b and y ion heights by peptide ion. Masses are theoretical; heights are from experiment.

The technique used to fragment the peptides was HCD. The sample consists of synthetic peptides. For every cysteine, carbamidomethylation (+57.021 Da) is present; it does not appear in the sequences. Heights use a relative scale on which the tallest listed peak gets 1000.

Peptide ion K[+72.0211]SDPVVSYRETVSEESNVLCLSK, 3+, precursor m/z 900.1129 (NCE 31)
147.113 [116] y(1) | 234.145 [299] y(2) | 288.155 [449] b(2) | 300.155 [53] b(5)++ |
347.229 [117] y(3) | 403.182 [1000] b(3) | 474.737 [7] b(8)++ | 500.235 [56] b(4) |
507.260 [16] y(4) | 599.304 [180] b(5) | 667.833 [58] b(11)++ | 698.372 [109] b(6) |
785.404 [52] b(7) | 825.404 [62] b(14)++ | 833.455 [12] y(7) | 933.442 [29] b(16)++ |
948.467 [9] b(8) | 990.463 [19] b(17)++ | 1000.983 [53] y(17)++ | 1039.997 [9] b(18)++ |
1049.530 [9] y(9) | 1100.052 [6] y(19)++ | 1104.568 [16] b(9) | 1233.611 [41] b(10) |
1249.608 [10] y(22)++ | 1334.659 [9] b(11) | 1433.727 [14] b(12)

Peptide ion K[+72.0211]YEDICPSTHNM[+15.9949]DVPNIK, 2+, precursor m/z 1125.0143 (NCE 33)
147.113 [91] y(1) | 260.197 [113] y(2) | 364.187 [422] b(2) | 374.240 [71] y(3) |
471.293 [1000] y(4) | 493.229 [374] b(3) | 570.361 [231] y(5) | 608.256 [648] b(4) |
685.388 [71] y(6) | 721.340 [140] b(5) | 946.466 [85] y(8) | 1368.658 [254] y(12)

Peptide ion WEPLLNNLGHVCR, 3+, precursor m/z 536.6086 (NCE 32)
175.119 [1000] y(1) | 286.142 [411] y(4)++ | 314.653 [31] y(5)++ | 316.129 [542] b(2) |
335.150 [328] y(2) | 413.182 [50] b(3) | 434.218 [267] y(3) | 485.238 [158] y(8)++ |
541.780 [425] y(9)++ | 571.277 [369] y(4) | 598.322 [415] y(10)++ | 628.298 [648] y(5) |
646.848 [852] y(11)++ | 717.353 [34] b(12)++ | 741.382 [130] y(6) | 855.425 [419] y(7) |
867.436 [36] b(7) | 969.468 [529] y(8) | 1082.552 [501] y(9) | 1195.636 [24] y(10)

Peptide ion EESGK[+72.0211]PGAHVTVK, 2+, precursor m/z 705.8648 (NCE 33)
147.113 [78] y(1) | 246.181 [58] y(2) | 259.092 [50] b(2) | 347.229 [76] y(3) |
404.737 [40] y(8)++ | 446.297 [48] y(4) | 504.795 [35] y(9)++ | 583.356 [58] y(5) |
603.262 [87] b(5) | 808.468 [1000] y(8) | 1008.584 [49] y(9)

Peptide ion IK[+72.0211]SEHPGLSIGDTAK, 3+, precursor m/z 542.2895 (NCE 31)
147.113 [1000] y(1) | 201.123 [343] b(3)++ | 218.150 [85] y(2) | 314.207 [241] b(2) |
319.198 [107] y(3) | 334.174 [125] b(5)++ | 402.727 [31] y(8)++ | 411.211 [160] b(7)++ |
434.225 [68] y(4) | 467.753 [44] b(8)++ | 479.764 [76] y(10)++ | 491.246 [198] y(5) |
530.282 [71] b(4) | 548.293 [54] y(11)++ | 604.330 [130] y(6) | 612.815 [10] y(12)++ |
653.836 [32] b(12)++ | 656.331 [87] y(13)++ | 667.341 [275] b(5) | 691.362 [276] y(7) |
756.389 [231] y(14)++ | 821.415 [124] b(7) | 861.468 [74] y(9) | 958.520 [200] y(10) |
1095.579 [8] y(11) | 1134.615 [12] b(10)

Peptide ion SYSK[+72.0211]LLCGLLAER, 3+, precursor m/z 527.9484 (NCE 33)
175.119 [263] y(1) | 188.103 [4] y(3)++ | 244.645 [33] y(4)++ | 251.103 [93] b(2) |
269.629 [5] b(4)++ | 304.162 [104] y(2) | 326.171 [15] b(5)++ | 338.135 [16] b(3) |
375.199 [599] y(3) | 382.713 [16] b(6)++ | 462.728 [6] b(7)++ | 488.283 [1000] y(4) |
538.251 [127] b(4) | 601.367 [167] y(5) | 651.335 [163] b(5) | 658.388 [742] y(6) |
747.903 [18] y(12)++ | 764.419 [28] b(6)

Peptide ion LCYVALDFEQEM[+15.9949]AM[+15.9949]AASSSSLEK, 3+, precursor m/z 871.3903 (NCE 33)
147.113 [684] y(1) | 276.155 [408] y(2) | 650.336 [331] y(6) | 737.368 [811] y(7) |
808.405 [1000] y(8) | 879.442 [917] y(9)

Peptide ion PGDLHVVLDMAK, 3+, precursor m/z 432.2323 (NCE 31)
147.113 [612] y(1) | 155.081 [128] b(2) | 218.150 [288] y(2) | 260.629 [1000] b(5)++ |
270.108 [304] b(3) | 310.164 [378] b(6)++ | 349.190 [305] y(3) | 359.698 [109] b(7)++ |
383.193 [160] b(4) | 416.240 [153] b(8)++ | 456.752 [202] y(8)++ | 464.217 [234] y(4) |
473.753 [317] b(9)++ | 513.294 [146] y(9)++ | 520.251 [859] b(5) | 539.273 [19] b(10)++ |
574.792 [7] b(11)++ | 577.301 [526] y(5) | 599.318 [379] y(11)++ | 619.320 [143] b(6) |
676.370 [665] y(6) | 718.388 [80] b(7) | 775.438 [391] y(7) | 831.472 [17] b(8) |
912.497 [41] y(8) | 946.499 [194] b(9) | 1077.540 [14] b(10)

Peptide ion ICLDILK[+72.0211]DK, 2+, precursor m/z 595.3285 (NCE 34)
147.113 [55] y(1) | 262.140 [168] y(2) | 274.122 [19] b(2) | 462.256 [539] y(3) |
575.340 [430] y(4) | 688.424 [341] y(5) | 803.451 [776] y(6) | 916.535 [1000] y(7)

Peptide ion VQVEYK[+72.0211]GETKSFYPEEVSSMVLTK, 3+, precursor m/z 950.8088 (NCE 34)
147.113 [181] y(1) | 228.134 [813] b(2) | 248.160 [214] y(2) | 327.203 [176] b(3) |
361.245 [239] y(3) | 456.245 [120] b(4) | 460.313 [139] y(4) | 591.353 [61] y(5) |
610.316 [225] y(11)++ | 678.385 [130] y(6) | 765.417 [382] y(7) | 864.486 [176] y(8) |
993.529 [186] y(9) | 1116.559 [74] y(19)++ | 1122.571 [198] y(10) | 1219.624 [1000] y(11) |
1382.687 [131] y(12)

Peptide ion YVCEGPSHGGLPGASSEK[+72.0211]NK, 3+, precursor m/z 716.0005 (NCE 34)
147.113 [99] y(1) | 261.156 [158] y(2) | 263.139 [262] b(2) | 461.272 [190] y(3) |
465.692 [36] b(8)++ | 495.249 [604] y(9)++ | 590.314 [83] y(4) | 677.341 [224] y(13)++ |
677.346 [224] y(5) | 764.378 [226] y(6) | 769.384 [58] y(15)++ | 797.895 [223] y(16)++ |
835.416 [172] y(7) | 862.416 [61] y(17)++ | 892.437 [355] y(8) | 989.490 [1000] y(9) |
1102.574 [49] y(10) | 1216.617 [183] y(12) | 1353.676 [53] y(13)

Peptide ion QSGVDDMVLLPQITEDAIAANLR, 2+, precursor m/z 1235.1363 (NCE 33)
175.119 [32] y(1) | 216.098 [27] b(2) | 273.119 [22] b(3) | 288.203 [16] y(2) |
372.188 [23] b(4) | 402.246 [21] y(3) | 473.283 [31] y(4) | 487.215 [17] b(5) |
544.320 [57] y(5) | 602.242 [24] b(6) | 657.404 [19] y(6) | 706.381 [8] y(13)++ |
728.441 [197] y(7) | 733.282 [34] b(7) | 832.351 [33] b(8) | 843.468 [39] y(8) |
945.435 [37] b(9) | 972.511 [18] y(9) | 1058.519 [26] b(10) | 1073.559 [75] y(10) |
1186.643 [38] y(11) | 1314.701 [22] y(12) | 1411.754 [1000] y(13) | 1524.838 [198] y(14) |
1637.922 [165] y(15) | 1736.990 [53] y(16) | 1868.031 [8] y(17)